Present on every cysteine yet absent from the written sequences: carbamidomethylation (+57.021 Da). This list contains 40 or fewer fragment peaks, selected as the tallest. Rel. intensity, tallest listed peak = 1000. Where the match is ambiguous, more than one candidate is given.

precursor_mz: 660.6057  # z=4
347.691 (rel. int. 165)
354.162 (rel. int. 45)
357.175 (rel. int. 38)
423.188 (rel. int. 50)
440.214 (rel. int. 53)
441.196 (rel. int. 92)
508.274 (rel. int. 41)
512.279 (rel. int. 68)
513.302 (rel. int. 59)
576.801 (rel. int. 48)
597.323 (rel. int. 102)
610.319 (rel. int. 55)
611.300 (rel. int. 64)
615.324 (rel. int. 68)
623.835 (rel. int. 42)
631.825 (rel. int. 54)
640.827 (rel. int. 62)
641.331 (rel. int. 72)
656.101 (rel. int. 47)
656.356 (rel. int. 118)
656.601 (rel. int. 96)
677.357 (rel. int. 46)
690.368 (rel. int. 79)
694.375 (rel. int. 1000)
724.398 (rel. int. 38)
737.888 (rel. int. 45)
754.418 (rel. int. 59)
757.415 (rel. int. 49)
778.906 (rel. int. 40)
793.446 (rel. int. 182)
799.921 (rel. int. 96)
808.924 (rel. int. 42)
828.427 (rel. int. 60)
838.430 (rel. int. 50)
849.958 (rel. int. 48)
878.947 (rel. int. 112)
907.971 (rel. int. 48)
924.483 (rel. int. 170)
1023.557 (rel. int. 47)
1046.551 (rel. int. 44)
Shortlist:
* QLESLGLDKVYLQEVMVPHWVR | weak, 50%
* QLESIGLDKVYLQEVMVPHWVR | weak, 50%
Leucine and isoleucine cannot be told apart here.
Peak labels (best match): y5^2 at 347.691, b3-NH3 at 354.162, int QEV at 357.175, b4-H2O at 440.214, b4-NH3 at 441.196, y8^2 at 512.279, y9^2 at 576.801, y4 at 597.323, b6-H2O at 610.319, b6-NH3 at 611.300, b11-NH3^2 at 615.324, b11^2 at 623.835, y10-H2O^2 at 631.825, y10^2 at 640.827, y10^2 M+1 at 641.331, p-H2O^4 at 656.101, p-H2O^4 M+1 at 656.356, p-H2O^4 M+2 at 656.601, y17^3 at 690.368, y5 at 694.375, y12^2 at 778.906, y6 at 793.446, b14-H2O^2 at 799.921, b14^2 at 808.924, b8-H2O at 838.430, y7 at 924.483, y8 at 1023.557

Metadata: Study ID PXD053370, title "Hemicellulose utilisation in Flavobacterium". Derived from Flavobacterium sp. F52. Recorded for this sample: strain: DSM2064 (UW101); material: whole cells; medium: minimal A medium with glucose. The proteins underwent trypsin digestion. Recorded on Orbitrap Fusion.